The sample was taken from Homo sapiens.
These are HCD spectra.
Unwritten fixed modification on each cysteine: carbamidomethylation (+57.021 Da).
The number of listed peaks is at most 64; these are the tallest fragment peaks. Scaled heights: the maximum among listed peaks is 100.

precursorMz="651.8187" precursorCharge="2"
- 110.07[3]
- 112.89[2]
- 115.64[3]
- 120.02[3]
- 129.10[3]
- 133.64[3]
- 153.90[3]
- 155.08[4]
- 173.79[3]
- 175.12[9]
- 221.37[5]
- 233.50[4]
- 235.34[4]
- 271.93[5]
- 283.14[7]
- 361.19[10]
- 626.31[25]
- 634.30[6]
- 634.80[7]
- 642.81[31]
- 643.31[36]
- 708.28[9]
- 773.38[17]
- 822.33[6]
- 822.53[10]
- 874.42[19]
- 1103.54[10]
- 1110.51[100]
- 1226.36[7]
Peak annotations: 110.07 Imm-H, 175.12 y1, 283.14 b3-H2O, 361.19 y2, 626.31 y4, 642.81 parent-H2O++, 643.31 parent-NH3++, 773.38 y5, 874.42 y6, 1103.54 y8, 1110.51 b9-H2O
Best match: QATQTFHQWR, probability 99%
Modifications: none | Theoretical neutral mass: 1301.6265 Da | Bond coverage: 6 of 9 | Protein: Protein enabled homolog (ENAH, Q8N8S7) | Taxon: Homo sapiens | Stretches of unproven order: Q1-A2, T3-Q4, H7-Q8